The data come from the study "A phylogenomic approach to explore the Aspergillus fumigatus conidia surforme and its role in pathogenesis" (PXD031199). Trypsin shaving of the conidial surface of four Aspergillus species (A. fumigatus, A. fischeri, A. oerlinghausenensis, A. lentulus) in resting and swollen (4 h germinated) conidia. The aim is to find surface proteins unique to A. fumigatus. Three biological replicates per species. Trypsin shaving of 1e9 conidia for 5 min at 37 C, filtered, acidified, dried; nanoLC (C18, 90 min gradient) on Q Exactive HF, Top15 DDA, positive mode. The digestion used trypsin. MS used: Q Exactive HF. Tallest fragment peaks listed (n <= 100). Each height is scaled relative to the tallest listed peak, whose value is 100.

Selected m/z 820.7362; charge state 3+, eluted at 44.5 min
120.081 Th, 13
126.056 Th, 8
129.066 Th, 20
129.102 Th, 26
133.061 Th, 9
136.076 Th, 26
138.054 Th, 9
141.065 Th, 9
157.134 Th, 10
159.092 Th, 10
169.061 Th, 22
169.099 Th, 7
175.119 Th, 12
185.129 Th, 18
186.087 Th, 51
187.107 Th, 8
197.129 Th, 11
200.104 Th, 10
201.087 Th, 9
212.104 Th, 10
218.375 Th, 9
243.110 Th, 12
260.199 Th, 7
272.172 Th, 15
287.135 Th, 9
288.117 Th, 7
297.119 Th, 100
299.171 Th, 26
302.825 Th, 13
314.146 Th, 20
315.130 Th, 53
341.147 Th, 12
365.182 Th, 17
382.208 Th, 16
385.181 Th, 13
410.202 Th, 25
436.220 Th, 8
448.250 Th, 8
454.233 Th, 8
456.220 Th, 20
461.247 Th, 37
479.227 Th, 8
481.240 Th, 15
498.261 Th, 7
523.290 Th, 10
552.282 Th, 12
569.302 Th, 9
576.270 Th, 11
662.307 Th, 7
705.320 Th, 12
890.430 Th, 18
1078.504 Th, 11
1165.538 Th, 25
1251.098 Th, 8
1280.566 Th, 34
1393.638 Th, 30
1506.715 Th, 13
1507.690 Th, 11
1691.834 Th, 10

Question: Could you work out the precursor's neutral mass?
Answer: 2459.187 Da, i.e. (m/z − 1.00728) × 3.

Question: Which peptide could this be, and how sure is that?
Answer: EGQLAAAQNALLDSSTGKEDQASR (very strong, 99%)

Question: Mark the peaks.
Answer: 157.134 -> internal LA-CO | 169.061 -> b2-H2O | 175.119 -> y1 | 185.129 -> internal LA | 186.087 -> internal GQ | 200.104 -> internal AQ | 243.110 -> internal QN | 287.135 -> a3 | 297.119 -> b3-H2O | 299.171 -> internal GQL | 314.146 -> internal AQN | 315.130 -> b3 | 385.181 -> internal AAQN | 410.202 -> b4-H2O | 461.247 -> y4 | 481.240 -> b5-H2O | 552.282 -> b6-H2O | 576.270 -> y5 | 705.320 -> y6 | 890.430 -> y8 | 1078.504 -> y10 | 1165.538 -> y11 | 1280.566 -> y12 | 1393.638 -> y13 | 1506.715 -> y14 | 1691.834 -> y16

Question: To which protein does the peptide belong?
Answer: SNARE domain protein (AFUA_7G01510, Q4WAJ3, Aspergillus fumigatus), residues 43 to 66.